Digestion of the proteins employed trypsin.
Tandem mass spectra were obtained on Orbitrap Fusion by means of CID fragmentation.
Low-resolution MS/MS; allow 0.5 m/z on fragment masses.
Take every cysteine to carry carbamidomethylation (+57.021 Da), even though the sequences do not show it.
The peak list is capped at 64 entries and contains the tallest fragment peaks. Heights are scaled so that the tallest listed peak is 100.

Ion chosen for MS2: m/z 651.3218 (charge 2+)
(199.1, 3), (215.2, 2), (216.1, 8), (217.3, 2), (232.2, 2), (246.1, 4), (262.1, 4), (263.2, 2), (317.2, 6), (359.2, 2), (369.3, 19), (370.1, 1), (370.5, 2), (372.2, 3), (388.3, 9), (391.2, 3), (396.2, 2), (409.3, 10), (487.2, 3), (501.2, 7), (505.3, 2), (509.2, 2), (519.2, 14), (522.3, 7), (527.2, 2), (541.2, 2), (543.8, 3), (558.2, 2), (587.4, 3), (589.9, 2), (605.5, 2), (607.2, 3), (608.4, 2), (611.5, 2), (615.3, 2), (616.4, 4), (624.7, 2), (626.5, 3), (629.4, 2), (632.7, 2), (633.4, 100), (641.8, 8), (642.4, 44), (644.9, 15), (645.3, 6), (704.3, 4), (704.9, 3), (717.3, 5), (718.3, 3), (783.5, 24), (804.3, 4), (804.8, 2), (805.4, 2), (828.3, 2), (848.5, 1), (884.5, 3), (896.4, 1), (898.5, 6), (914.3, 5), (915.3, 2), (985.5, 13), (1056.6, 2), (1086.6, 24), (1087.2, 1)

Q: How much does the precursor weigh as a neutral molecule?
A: 1300.629 Da, i.e. (m/z − 1.00728) × 2.

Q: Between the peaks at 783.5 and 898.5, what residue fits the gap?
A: For a gap of 115.0, the match is aspartate (D), with residue mass 115.0.

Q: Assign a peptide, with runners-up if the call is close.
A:
#1 SQTSDPNAIAAAR, high

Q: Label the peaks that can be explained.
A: b2-17 199.1, b2 216.1, y2 246.1, y4 388.3, b5 519.2, y11^2 543.8, b6 616.4, p-18^2 642.4, y8 783.5, y9 898.5, b9 914.3, b9 isotope 915.3, y10 or b10 985.5, y11 1086.6

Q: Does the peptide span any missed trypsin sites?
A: It has none.

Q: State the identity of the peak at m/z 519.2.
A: Ion: b5. m/z: 519.2. Corresponds to the first 5 residues (SQTSD), charge 1+.

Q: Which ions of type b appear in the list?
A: b2, b5, b6 and b9.